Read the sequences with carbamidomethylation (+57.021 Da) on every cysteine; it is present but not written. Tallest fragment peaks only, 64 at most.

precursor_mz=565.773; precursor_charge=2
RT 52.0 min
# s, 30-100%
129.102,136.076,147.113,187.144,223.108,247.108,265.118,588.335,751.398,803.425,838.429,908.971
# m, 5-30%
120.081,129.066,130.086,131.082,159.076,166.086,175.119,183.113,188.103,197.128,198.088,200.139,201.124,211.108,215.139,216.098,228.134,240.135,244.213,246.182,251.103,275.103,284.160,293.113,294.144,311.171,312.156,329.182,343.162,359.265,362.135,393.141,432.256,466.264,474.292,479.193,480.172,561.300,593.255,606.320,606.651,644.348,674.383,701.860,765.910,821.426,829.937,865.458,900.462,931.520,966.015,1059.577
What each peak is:
147.113: y1+ +K
246.182: y2+ +V
359.265: y3+ +L
474.292: y4+ +D
588.335: y5+ +N
751.398: y6+ +Y
838.429: y7+ +S
293.113: b2+ +EY
129.102: y1-H2O+
130.086: y1-NH3+
275.103: b2-H2O+
362.135: b3-H2O+
265.118: a2+
343.162: int(NDL)
393.141: int(YND)
480.172: int(SYND)
136.076: immonium Y
Peptide call: EYSYNDLVK
Certainty: 0.99
Mods: none; Matched intensity: 41%; Cleavages seen: 7 of 8; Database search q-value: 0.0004; Protein: Ras GTPase activating protein, putative (EHI_035800, C4LY07); Species: Entamoeba histolytica

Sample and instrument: Organism(s): Entamoeba histolytica HM-1:IMSS. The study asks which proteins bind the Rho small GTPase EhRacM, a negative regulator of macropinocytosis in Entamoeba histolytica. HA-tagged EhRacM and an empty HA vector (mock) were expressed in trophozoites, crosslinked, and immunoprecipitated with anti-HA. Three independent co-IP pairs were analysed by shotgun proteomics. Sample details: strain: HM-1:IMSS; material: trophozoites; genotype: HA-EhRacM overexpression; treatment: DSP crosslinking; medium: BIS medium; extract: anti-HA co-immunoprecipitation eluate. The peptides result from digestion with trypsin. MS instrument: Orbitrap Fusion Lumos.